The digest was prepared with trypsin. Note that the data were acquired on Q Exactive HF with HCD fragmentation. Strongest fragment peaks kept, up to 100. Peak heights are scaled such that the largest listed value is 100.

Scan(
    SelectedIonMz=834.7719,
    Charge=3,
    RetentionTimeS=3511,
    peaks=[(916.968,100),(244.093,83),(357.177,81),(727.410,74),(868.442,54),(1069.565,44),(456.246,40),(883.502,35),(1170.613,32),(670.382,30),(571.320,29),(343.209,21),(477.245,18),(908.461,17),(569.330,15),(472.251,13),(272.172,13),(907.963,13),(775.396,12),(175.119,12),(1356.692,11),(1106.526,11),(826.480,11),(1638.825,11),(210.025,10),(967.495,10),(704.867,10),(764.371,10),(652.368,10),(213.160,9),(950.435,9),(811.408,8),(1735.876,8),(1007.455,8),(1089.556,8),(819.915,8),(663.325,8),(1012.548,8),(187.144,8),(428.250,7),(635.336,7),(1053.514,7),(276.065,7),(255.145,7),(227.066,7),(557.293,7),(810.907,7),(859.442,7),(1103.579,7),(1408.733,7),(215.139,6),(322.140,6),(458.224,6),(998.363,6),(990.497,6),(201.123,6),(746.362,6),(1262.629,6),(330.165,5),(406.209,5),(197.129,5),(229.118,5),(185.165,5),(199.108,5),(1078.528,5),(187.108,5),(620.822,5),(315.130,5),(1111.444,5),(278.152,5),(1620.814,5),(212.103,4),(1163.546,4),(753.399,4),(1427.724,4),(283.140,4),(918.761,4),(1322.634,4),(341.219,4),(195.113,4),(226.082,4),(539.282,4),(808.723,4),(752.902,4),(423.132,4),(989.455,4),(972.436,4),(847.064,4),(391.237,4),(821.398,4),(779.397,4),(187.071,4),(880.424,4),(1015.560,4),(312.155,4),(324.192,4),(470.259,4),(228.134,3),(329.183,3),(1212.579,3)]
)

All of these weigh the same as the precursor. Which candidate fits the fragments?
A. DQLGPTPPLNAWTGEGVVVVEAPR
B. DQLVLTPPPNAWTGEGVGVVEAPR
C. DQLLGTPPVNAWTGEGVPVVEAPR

B (DQLVLTPPPNAWTGEGVGVVEAPR).

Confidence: near certain, 99%
Labelled peaks: 175.119 [y1]; 185.165 [internal-LV-CO]; 187.071 [internal-GE]; 187.144 [internal-LT-CO]; 195.113 [internal-PP]; 197.129 [internal-LT-H2O]; 199.108 [internal-TP]; 201.123 [internal-VE-CO]; 212.103 [internal-PN]; 213.160 [internal-LV]; 215.139 [internal-LT]; 226.082 [b2-H2O]; 227.066 [b2-NH3]; 229.118 [internal-VE]; 244.093 [b2]; 255.145 [y2-NH3]; 272.172 [y2]; 283.140 [internal-PNA]; 329.183 [a3]; 341.219 [internal-QLV]; 343.209 [y3]; 357.177 [b3]; 406.209 [internal-PPPN]; 428.250 [a4]; 456.246 [b4]; 472.251 [y4]; 477.245 [internal-PPPNA]; 569.330 [b5]; 571.320 [y5]; 652.368 [b6-H2O]; 663.325 [internal-PPPNAW]; 670.382 [b6]; 727.410 [y7]; 810.907 [y16-H2O++]; 811.408 [y16-NH3++]; 819.915 [y16++]; 826.480 [y8]; 859.442 [y17-H2O++]; 868.442 [y17++]; 883.502 [y9]; 907.963 [y18-H2O++]; 908.461 [y18-NH3++]; 916.968 [y18++]; 967.495 [y19++]; 1012.548 [y10]; 1069.565 [y11]; 1170.613 [y12]; 1356.692 [y13]; 1427.724 [y14]; 1620.814 [y16-H2O]; 1638.825 [y16]; 1735.876 [y17]